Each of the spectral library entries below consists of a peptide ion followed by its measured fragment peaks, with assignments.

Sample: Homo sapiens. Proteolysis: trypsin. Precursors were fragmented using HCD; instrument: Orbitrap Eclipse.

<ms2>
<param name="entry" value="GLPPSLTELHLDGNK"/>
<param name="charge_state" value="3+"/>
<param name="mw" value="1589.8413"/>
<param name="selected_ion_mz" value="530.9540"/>
<Mz>110.071 120.080 129.102 130.086 136.075 143.117 147.112 157.097 171.112 171.149 173.128 175.118 181.580 181.600 183.112 185.091 187.107 187.144 199.143 200.139 201.123 215.140 226.119 231.170 239.113 251.149 263.139 282.181 283.149 286.174 300.191 318.178 330.238 342.177 366.176 371.266 398.719 399.260 433.204 438.235 441.902 442.236 474.253 495.287 499.300 513.274 528.268 546.288 552.289 613.821 625.322 637.288 638.322 653.841 662.349 682.273 683.340 689.735 710.394 710.876 738.407 832.460 1026.508 1027.511</Mz>
<ab>120 105 77 45 48 178 51 30 59 65 60 38 43 55 35 35 22 23 43 41 96 24 22 106 25 37 22 313 18 18 71 51 29 29 20 65 28 187 49 24 33 36 1000 18 20 18 25 41 23 32 35 20 26 20 164 23 36 20 21 304 29 24 22 24</ab>
<ion>"imm. H" "" "y1-18" "y1-17" "" "a2" "y1" "" "b2" "" "" "" "" "" "" "" "" "" "" "" "" "" "" "" "" "" "" "" "" "" "" "y3" "" "y6^2" "int(HLD)" "" "y7^2" "" "y4" "" "y12^3" "y12^3 isotope" "y13^3" "" "" "" "int(PSLTE)" "y5" "" "y11^2" "int(PPSLTE)" "" "" "y12-17^2" "y12^2" "" "y6" "" "" "y13^2" "" "" "y9" "y9 isotope"</ion>
</ms2>
How sure: almost certain

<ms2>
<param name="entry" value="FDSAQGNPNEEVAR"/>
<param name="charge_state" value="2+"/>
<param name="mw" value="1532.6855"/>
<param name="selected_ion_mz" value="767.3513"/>
<Mz>110.070 120.080 129.101 131.080 136.075 136.086 138.054 147.112 158.091 159.076 175.117 181.107 181.577 181.597 187.143 192.075 200.101 203.065 209.101 212.100 215.138 217.095 235.106 244.091 246.154 252.095 256.091 263.100 332.121 341.142 341.867 345.220 350.132 372.163 375.162 403.161 407.706 470.184 473.168 474.263 549.228 603.307 606.245 633.276 636.304 700.324 717.349 718.893 719.344 720.289 758.334 758.826 814.241 814.398 898.497 903.461 928.438 985.457 1096.487 1113.515 1164.538 1271.571 1272.580 1327.600</Mz>
<ab>98 379 122 65 43 44 43 45 40 59 251 76 65 267 55 85 66 53 251 120 54 65 132 46 110 40 77 264 146 77 41 100 135 77 128 44 53 109 40 161 97 66 45 64 60 52 55 75 70 71 74 128 58 1000 85 48 195 691 94 225 94 42 73 133</ab>
<ion>"" "imm. F" "" "int(SA-28)" "" "" "" "" "y1-17" "int(SA)" "y1" "" "" "" "" "" "int(AQ)" "int(DS)" "" "int(NP)" "" "" "a2" "int(NE)" "y2" "" "" "b2" "b3-18" "int(PNE)" "" "y3" "b3" "" "" "b4-18" "y7^2" "int(PNEE)" "" "y4" "b5" "y5" "b6" "" "y12^2" "y6-17" "y6" "" "" "b7" "parent-18^2" "parent-17^2" "" "y7" "" "" "y8" "y9" "y10-17" "y10" "" "y12" "" ""</ion>
</ms2>
How sure: almost certain

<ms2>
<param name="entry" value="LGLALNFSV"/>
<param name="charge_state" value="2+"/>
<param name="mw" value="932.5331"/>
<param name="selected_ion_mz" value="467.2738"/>
<Mz>86.096 87.055 110.071 118.086 120.080 143.117 157.133 159.112 171.112 181.025 181.591 185.128 187.107 197.128 205.117 207.112 209.139 217.097 225.196 228.133 234.123 235.107 237.134 239.175 242.149 253.190 262.118 284.196 285.156 299.171 310.212 327.239 331.139 339.166 349.150 352.186 355.234 365.218 375.203 394.736 399.729 407.228 408.734 411.096 423.296 424.255 440.323 448.218 452.250 458.268 458.765 459.261 469.273 537.339 565.334 579.313 582.360 599.318 616.344 712.403 729.428 798.450 799.439 816.460</Mz>
<ab>871 70 132 674 1000 134 115 190 191 53 80 107 85 61 730 86 70 74 44 137 201 132 45 113 227 48 263 247 44 79 72 151 51 42 67 207 410 89 53 56 94 53 210 126 49 66 187 58 105 100 132 49 56 60 201 89 240 68 51 166 192 132 151 161</ab>
<ion>"imm. L/I" "imm. N" "" "y1" "imm. F" "a2" "int(LA-28)" "" "b2" "" "" "int(LA)" "y2-18" "" "y2" "int(FS-28)" "" "int(FS-18)" "" "int(LN)" "int(NF-28)" "int(FS)" "" "" "int(GLA)" "" "int(NF)" "b3" "" "int(ALN)" "" "a4" "int(NFS-18)" "" "int(NFS)" "y3" "b4" "" "int(LNF)" "" "" "" "" "" "" "" "" "y4-18" "" "parent-18^2" "" "" "" "" "b6-17" "y5" "b6" "" "" "b7-17" "b7" "b8-18" "b8-17" "b8"</ion>
</ms2>
How sure: almost certain